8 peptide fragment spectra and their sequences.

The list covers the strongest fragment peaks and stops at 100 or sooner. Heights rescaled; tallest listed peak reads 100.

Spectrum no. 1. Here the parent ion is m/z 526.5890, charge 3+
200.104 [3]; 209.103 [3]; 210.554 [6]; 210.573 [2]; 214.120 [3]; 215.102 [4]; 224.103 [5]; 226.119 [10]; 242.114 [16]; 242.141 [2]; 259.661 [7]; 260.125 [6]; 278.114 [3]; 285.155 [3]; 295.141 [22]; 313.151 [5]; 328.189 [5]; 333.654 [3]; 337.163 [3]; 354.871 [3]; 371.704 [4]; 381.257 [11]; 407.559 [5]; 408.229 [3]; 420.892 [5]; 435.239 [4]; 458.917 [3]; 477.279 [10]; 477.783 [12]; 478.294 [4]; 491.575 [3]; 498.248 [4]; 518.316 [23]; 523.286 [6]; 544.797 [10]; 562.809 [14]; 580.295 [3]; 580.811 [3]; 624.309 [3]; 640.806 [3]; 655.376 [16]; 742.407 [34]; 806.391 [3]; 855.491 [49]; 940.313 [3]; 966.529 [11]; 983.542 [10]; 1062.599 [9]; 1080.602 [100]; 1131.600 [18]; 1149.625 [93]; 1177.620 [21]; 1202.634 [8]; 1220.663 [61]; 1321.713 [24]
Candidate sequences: {"SATAS[+79.9663]PQLSHHSLR[+6.0201]": "95%"}
Modified residues: phosphorylation on S5 and a heavy SILAC label on R14
Elemental formula: C56[13C]6H103N22O24P
Taxon: Homo sapiens
Peak annotations: 381.257 [y3] | 518.316 [y4] | 259.661 [y4^2] | 655.376 [y5] | 328.189 [y5^2] | 742.407 [y6] | 371.704 [y6^2] | 855.491 [y7] | 983.542 [y8] | 1080.602 [y9] | 624.309 [y10^2] | 260.125 [b3] | 966.529 [y8-NH3] | 1062.599 [y9-H2O] | 1149.625 [y10-H3PO4] | 1220.663 [y11-H3PO4] | 1321.713 [y12-H3PO4] | 242.114 [b3-H2O] | 313.151 [b4-H2O] | 226.119 [int PQ]

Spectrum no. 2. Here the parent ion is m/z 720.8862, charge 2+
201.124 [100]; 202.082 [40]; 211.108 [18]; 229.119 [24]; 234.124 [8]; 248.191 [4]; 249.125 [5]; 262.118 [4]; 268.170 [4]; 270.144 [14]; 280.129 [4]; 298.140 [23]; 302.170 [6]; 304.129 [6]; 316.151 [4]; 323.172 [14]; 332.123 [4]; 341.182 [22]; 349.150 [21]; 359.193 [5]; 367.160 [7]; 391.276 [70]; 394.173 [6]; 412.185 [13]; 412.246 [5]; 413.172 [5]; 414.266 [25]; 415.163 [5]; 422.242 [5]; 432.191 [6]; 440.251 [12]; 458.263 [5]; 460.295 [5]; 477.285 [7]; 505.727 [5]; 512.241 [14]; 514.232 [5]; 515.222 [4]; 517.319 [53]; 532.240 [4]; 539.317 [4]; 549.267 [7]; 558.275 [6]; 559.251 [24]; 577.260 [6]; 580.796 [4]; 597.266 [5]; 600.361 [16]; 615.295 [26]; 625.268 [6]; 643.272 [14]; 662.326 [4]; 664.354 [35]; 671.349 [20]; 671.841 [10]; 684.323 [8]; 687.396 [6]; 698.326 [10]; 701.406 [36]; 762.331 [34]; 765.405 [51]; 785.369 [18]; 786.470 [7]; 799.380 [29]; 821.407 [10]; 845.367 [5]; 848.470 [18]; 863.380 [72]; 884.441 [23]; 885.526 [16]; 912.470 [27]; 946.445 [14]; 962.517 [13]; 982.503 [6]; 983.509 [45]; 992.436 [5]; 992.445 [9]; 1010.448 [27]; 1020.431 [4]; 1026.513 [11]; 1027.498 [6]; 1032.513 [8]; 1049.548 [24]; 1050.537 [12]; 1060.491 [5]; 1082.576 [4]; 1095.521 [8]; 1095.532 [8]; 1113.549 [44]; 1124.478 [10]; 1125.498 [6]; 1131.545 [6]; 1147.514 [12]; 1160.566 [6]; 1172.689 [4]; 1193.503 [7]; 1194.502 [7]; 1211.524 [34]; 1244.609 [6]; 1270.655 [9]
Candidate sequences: {"AVSTVVVTTAPS[+79.9663]PK[+4.0251]": "98%"}
Modified residues: phosphorylation on S12 and a SILAC label on K14
Elemental formula: C60H102[2H]4N15O23P
Taxon: Homo sapiens
Peak annotations: 248.191 [y2] | 512.241 [y4] | 684.323 [y6] | 785.369 [y7] | 884.441 [y8] | 983.509 [y9] | 1082.576 [y10] | 1270.655 [y12] | 359.193 [b4] | 458.263 [b5] | 414.266 [y4-H3PO4] | 687.396 [y7-H3PO4] | 786.470 [y8-H3PO4] | 885.526 [y9-H3PO4] | 1172.689 [y12-H3PO4] | 341.182 [b4-H2O] | 440.251 [b5-H2O] | 539.317 [b6-H2O]

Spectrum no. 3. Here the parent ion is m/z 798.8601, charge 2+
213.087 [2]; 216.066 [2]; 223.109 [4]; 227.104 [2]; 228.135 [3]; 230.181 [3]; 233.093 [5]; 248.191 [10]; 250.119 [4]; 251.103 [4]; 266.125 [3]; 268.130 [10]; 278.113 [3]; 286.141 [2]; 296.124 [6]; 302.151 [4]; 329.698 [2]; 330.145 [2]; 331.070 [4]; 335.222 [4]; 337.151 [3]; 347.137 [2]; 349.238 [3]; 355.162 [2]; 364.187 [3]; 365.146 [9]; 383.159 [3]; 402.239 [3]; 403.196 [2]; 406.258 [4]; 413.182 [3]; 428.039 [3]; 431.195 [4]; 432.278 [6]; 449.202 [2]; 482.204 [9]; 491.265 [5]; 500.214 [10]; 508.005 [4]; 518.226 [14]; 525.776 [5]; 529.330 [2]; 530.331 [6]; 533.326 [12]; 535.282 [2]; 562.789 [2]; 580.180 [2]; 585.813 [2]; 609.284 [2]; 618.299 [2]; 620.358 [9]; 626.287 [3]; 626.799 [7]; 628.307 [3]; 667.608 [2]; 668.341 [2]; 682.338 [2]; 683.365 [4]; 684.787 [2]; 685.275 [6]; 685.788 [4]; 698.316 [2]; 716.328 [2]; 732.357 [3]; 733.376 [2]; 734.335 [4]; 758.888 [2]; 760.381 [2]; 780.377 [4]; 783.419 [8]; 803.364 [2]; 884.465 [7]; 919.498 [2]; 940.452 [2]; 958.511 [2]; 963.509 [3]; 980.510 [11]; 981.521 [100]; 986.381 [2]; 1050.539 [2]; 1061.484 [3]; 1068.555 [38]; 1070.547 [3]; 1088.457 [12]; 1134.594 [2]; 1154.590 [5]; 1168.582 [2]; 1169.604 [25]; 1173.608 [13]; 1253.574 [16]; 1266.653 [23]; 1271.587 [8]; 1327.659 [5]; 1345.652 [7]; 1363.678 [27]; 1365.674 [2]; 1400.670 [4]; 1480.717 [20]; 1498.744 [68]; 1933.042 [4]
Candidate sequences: {"YS[+79.9663]PTSPTYSPTSPK[+4.0251]": "99%"}
Modified residues: phosphorylation on S2 and a SILAC label on K14
Elemental formula: C68H98[2H]4N15O27P
Taxon: Homo sapiens
Peak annotations: 248.191 [y2] | 335.222 [y3] | 533.326 [y5] | 620.358 [y6] | 783.419 [y7] | 884.465 [y8] | 981.521 [y9] | 491.265 [y9^2] | 1068.555 [y10] | 1169.604 [y11] | 1266.653 [y12] | 331.070 [b2] | 230.181 [y2-H2O] | 963.509 [y9-H2O] | 1050.539 [y10-H2O] | 525.776 [y10-H2O^2] | 668.341 [y13-H3PO4^2] | 233.093 [b2-H3PO4] | 330.145 [b3-H3PO4] | 431.195 [b4-H3PO4] | 518.226 [b5-H3PO4] | 716.328 [b7-H3PO4] | 223.109 [int YS-CO] | 251.103 [int YS] | 268.130 [int PTS-H2O] | 286.141 [int PTS] | 449.202 [int SPTY]

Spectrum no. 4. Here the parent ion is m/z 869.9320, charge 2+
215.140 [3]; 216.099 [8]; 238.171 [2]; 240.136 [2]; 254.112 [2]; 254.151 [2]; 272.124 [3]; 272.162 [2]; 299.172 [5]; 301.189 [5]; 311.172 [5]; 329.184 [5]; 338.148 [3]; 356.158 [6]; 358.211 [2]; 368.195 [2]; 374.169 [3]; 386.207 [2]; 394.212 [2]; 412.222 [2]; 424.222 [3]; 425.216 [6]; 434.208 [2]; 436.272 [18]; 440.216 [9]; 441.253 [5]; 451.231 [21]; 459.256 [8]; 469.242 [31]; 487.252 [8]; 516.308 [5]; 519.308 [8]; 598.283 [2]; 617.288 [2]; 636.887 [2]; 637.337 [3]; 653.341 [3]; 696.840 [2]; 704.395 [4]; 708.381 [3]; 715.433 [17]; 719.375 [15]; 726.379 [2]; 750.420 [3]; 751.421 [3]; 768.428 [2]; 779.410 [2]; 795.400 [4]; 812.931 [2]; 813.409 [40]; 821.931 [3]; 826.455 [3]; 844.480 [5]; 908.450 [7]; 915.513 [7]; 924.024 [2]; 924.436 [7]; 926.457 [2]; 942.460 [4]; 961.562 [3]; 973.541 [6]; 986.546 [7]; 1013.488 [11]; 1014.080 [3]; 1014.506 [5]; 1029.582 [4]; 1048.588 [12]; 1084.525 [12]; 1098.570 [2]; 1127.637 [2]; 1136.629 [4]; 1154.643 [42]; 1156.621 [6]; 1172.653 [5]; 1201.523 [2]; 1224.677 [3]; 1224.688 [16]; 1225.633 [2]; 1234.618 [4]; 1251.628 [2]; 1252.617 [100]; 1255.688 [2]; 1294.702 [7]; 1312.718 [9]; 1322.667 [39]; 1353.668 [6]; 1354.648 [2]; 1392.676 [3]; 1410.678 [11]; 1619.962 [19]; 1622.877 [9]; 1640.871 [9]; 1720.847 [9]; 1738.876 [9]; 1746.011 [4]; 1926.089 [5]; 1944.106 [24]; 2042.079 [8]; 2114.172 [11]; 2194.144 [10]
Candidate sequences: {"GSALGTPAAAEPVT[+79.9663]PTSK[+4.0251]": "98%"}
Modified residues: phosphorylation on T14 and a SILAC label on K18
Elemental formula: C71H116[2H]4N19O29P
Taxon: Homo sapiens
Peak annotations: 238.171 [y2] | 436.272 [y4] | 617.288 [y5] | 813.409 [y7] | 942.460 [y8] | 1013.488 [y9] | 1084.525 [y10] | 1252.617 [y12] | 1353.668 [y13] | 1410.678 [y14] | 216.099 [b3] | 329.184 [b4] | 386.207 [b5] | 487.252 [b6] | 726.379 [b9] | 926.457 [b11] | 519.308 [y5-H3PO4] | 715.433 [y7-H3PO4] | 795.400 [y7-H2O] | 844.480 [y8-H3PO4] | 924.436 [y8-H2O] | 915.513 [y9-H3PO4] | 986.546 [y10-H3PO4] | 1154.643 [y12-H3PO4] | 1234.618 [y12-H2O] | 1255.688 [y13-H3PO4] | 1312.718 [y14-H3PO4] | 1392.676 [y14-H2O] | 696.840 [y14-H2O^2] | 311.172 [b4-H2O] | 368.195 [b5-H2O] | 469.242 [b6-H2O] | 637.337 [b8-H2O] | 779.410 [b10-H2O] | 908.450 [b11-H2O] | 301.189 [a4] | 358.211 [a5] | 459.256 [a6] | 240.136 [int PAA] | 254.112 [int AAE-H2O] | 254.151 [int SAL-H2O] | 272.124 [int AAE] | 272.162 [int SAL] | 440.216 [int PAAAE]

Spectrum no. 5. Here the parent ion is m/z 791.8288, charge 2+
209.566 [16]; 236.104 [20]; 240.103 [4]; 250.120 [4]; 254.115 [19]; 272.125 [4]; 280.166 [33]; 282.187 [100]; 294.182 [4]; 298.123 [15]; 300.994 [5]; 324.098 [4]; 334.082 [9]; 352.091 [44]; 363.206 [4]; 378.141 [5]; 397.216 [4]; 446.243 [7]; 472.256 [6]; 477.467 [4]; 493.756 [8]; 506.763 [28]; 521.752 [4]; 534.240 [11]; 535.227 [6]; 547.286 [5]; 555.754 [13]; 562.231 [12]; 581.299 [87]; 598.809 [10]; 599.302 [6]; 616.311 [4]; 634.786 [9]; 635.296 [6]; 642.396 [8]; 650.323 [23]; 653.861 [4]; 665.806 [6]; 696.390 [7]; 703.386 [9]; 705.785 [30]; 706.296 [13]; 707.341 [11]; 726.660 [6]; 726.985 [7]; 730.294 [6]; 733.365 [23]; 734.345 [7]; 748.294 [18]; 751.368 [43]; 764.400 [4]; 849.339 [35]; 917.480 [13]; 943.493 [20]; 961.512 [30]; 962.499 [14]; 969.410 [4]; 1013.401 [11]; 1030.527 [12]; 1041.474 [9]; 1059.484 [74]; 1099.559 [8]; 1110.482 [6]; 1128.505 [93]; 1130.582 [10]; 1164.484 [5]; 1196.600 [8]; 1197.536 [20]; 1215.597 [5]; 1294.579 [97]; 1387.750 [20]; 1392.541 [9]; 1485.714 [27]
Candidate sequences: {"TAPSS[+79.9663]PLTS[+79.9663]PSDTR[+6.0201]": "95%"}
Modified residues: phosphorylation on S5, phosphorylation on S9 and a heavy SILAC label on R14
Elemental formula: C52[13C]6H99N17O30P2
Taxon: Homo sapiens
Peak annotations: 282.187 [y2] | 397.216 [y3] | 581.299 [y5] | 748.294 [y6] | 849.339 [y7] | 1059.484 [y9] | 705.785 [y12^2] | 650.323 [y6-H3PO4] | 730.294 [y6-H2O] | 751.368 [y7-H3PO4] | 961.512 [y9-H3PO4] | 1041.474 [y9-H2O] | 1128.505 [y10-H3PO4] | 1392.541 [y12-H2O] | 334.082 [int PSS[+79.9663]-H2O] | 352.091 [int PSS[+79.9663]] | 378.141 [int S[+79.9663]PL] | 562.231 [int PSS[+79.9663]PL]

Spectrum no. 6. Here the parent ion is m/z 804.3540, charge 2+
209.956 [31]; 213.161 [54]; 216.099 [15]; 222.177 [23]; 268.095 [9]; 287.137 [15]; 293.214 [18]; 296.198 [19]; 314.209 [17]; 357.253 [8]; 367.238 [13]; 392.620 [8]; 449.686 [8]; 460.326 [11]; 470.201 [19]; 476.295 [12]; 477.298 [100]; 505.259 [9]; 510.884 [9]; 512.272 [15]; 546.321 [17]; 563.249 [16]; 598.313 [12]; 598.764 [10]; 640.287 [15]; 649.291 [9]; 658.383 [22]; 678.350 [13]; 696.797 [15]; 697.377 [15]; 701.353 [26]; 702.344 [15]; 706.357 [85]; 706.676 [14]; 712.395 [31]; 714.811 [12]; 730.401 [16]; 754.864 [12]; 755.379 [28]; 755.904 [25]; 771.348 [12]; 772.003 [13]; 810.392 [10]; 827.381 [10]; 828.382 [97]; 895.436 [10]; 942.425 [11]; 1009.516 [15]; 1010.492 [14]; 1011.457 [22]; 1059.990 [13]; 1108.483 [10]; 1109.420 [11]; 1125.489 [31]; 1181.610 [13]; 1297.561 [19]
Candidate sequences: {"VLTANS[+79.9663]NPSS[+79.9663]PSAAK[+4.0251]": "95%"}
Modified residues: phosphorylation on S6, phosphorylation on S10 and a SILAC label on K15
Elemental formula: C60H100[2H]4N18O29P2
Taxon: Homo sapiens
Peak annotations: 222.177 [y2] | 293.214 [y3] | 477.298 [y5] | 828.382 [y8] | 942.425 [y9] | 1109.420 [y10] | 213.161 [b2] | 314.209 [b3] | 546.321 [y6-H3PO4] | 730.401 [y8-H3PO4] | 1011.457 [y10-H3PO4] | 1125.489 [y11-H3PO4] | 563.249 [y11-H3PO4^2] | 598.764 [y12-H3PO4^2] | 1297.561 [y13-H3PO4] | 649.291 [y13-H3PO4^2] | 296.198 [b3-H2O] | 367.238 [b4-H2O] | 755.379 [prec-H3PO4^2] | 287.137 [int TAN]

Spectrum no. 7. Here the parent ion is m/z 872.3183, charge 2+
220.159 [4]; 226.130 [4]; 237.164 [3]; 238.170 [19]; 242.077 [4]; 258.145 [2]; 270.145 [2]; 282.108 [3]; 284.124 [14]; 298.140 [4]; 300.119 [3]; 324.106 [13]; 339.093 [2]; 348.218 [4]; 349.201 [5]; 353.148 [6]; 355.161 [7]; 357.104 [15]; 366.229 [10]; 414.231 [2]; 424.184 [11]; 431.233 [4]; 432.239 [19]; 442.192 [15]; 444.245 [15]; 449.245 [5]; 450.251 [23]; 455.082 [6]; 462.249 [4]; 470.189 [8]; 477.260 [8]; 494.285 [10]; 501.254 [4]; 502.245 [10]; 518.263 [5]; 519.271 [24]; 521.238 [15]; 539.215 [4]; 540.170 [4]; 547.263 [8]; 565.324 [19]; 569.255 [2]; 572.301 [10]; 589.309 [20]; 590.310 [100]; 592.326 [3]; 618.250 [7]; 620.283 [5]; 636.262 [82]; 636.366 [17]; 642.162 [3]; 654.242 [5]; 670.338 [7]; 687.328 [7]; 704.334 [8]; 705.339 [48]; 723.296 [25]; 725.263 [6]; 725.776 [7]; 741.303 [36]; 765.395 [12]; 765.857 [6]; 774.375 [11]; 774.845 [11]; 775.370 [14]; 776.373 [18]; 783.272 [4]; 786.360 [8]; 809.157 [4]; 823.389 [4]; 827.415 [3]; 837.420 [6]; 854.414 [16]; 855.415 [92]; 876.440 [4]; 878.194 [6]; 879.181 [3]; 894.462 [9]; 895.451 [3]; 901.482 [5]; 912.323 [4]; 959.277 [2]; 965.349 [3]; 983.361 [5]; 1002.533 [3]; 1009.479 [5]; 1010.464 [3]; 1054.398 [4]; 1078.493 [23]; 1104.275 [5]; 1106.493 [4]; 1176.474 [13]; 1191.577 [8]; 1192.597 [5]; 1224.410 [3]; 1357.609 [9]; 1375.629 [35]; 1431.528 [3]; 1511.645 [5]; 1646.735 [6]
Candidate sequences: {"GDS[+79.9663]DIS[+79.9663]DEEAAQQSK[+4.0251]": "99%"}
Modified residues: phosphorylation on S3, phosphorylation on S6 and a SILAC label on K15
Elemental formula: C61H96[2H]4N18O37P2
Taxon: Homo sapiens
Peak annotations: 238.170 [y2] | 366.229 [y3] | 494.285 [y4] | 565.324 [y5] | 636.366 [y6] | 765.395 [y7] | 894.462 [y8] | 1009.479 [y9] | 1176.474 [y10] | 455.082 [b4] | 220.159 [y2-H2O] | 348.218 [y3-H2O] | 349.201 [y3-NH3] | 477.260 [y4-NH3] | 876.440 [y8-H2O] | 1078.493 [y10-H3PO4] | 1191.577 [y11-H3PO4] | 242.077 [b3-H3PO4] | 357.104 [b4-H3PO4] | 470.189 [b5-H3PO4]

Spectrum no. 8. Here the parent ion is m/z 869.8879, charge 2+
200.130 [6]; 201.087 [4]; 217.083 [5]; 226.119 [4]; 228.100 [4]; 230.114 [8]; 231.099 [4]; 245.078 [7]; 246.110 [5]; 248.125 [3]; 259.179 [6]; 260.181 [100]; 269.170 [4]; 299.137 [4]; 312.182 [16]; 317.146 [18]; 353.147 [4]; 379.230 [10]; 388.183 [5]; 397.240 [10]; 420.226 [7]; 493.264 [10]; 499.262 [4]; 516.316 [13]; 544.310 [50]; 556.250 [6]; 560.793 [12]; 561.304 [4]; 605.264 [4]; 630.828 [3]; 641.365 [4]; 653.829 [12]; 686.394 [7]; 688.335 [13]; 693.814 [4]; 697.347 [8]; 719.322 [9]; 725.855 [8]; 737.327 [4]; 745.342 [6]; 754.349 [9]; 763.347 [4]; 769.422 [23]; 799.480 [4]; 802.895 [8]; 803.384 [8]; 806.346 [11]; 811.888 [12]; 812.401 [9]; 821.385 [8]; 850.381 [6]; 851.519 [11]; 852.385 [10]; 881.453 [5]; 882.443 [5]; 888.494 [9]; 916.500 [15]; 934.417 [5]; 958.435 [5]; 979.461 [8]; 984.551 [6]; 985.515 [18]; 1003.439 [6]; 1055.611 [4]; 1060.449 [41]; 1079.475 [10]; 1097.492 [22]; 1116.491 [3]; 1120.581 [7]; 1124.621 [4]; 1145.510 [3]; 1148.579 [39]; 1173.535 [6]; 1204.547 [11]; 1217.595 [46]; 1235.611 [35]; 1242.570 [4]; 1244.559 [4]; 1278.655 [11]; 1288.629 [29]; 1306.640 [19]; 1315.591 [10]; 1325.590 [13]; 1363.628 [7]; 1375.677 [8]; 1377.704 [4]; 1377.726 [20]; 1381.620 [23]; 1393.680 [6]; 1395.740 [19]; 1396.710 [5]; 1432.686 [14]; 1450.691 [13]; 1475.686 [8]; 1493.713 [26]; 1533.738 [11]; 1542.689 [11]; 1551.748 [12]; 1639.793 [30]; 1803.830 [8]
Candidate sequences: {"R[+6.0201]PHFPQFS[+79.9663]YSASGTA": "98%"}
Modified residues: a heavy SILAC label on R1 and phosphorylation on S8
Elemental formula: C69[13C]6H106N21O25P
Taxon: Homo sapiens
Peak annotations: 248.125 [y3] | 260.181 [b2] | 397.240 [b3] | 544.310 [b4] | 641.365 [b5] | 769.422 [b6] | 916.500 [b7] | 230.114 [y3-H2O] | 317.146 [y4-H2O] | 388.183 [y5-H2O] | 1097.492 [y11-H3PO4] | 1244.559 [y12-H3PO4] | 1381.620 [y13-H3PO4] | 379.230 [b3-H2O] | 985.515 [b8-H3PO4] | 493.264 [b8-H3PO4^2] | 1148.579 [b9-H3PO4] | 1235.611 [b10-H3PO4] | 1315.591 [b10-H2O] | 1306.640 [b11-H3PO4] | 653.829 [b11-H3PO4^2] | 693.814 [b11-H2O^2] | 1393.680 [b12-H3PO4] | 697.347 [b12-H3PO4^2] | 737.327 [b12-H2O^2] | 1450.691 [b13-H3PO4] | 725.855 [b13-H3PO4^2] | 1551.748 [b14-H3PO4] | 516.316 [a4] | 888.494 [a7] | 226.119 [int PQ] | 228.100 [int SAS-H2O] | 246.110 [int SAS]

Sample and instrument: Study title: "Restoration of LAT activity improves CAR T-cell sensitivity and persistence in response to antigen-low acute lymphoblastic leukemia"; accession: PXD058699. This sample is of Homo sapiens origin. Digestion: trypsin. Acquisition instrument: Q Exactive HF-X. Fragment peaks have been charge-reduced to 1+ wherever their charge could be determined.